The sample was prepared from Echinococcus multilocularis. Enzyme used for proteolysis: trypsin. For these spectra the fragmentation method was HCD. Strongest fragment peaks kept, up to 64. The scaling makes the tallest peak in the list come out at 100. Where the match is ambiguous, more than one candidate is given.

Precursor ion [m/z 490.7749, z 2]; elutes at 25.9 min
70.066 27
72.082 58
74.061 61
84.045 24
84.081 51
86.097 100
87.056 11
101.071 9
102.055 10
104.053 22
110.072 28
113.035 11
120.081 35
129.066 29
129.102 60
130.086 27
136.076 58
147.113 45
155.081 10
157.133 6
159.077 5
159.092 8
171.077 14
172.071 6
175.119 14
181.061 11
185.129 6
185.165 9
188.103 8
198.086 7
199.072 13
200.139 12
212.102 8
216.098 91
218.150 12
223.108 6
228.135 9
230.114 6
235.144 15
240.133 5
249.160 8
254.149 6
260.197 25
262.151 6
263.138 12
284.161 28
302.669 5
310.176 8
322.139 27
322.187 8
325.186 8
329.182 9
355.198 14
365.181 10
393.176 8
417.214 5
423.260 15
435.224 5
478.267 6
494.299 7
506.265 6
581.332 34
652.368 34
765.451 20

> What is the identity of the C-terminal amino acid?
Lysine, written K.

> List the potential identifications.
TNLASAYLK (confidence 99%)

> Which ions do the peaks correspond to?
86.097 is L/I immonium | 216.098 is b2 | 74.061 is a1 | 129.102 is y1-H2O | 136.076 is Y immonium | 84.081 is K-NH3 immonium | 147.113 is y1 | 581.332 is y5 | 652.368 is y6 | 130.086 is y1-NH3 | 322.139 is int SAY | 260.197 is y2 | 765.451 is y7 | 423.260 is y3 | 199.072 is b2-NH3 | 200.139 is int NL-CO | 87.056 is N immonium | 329.182 is b3 | 228.135 is int NL | 393.176 is int ASAY | 188.103 is a2 | 212.102 is int ASA-H2O | 494.299 is y4 | 198.086 is b2-H2O | 157.133 is int LA-CO | 185.129 is int LA | 230.114 is int ASA | 435.224 is int SAYL | 159.077 is int AS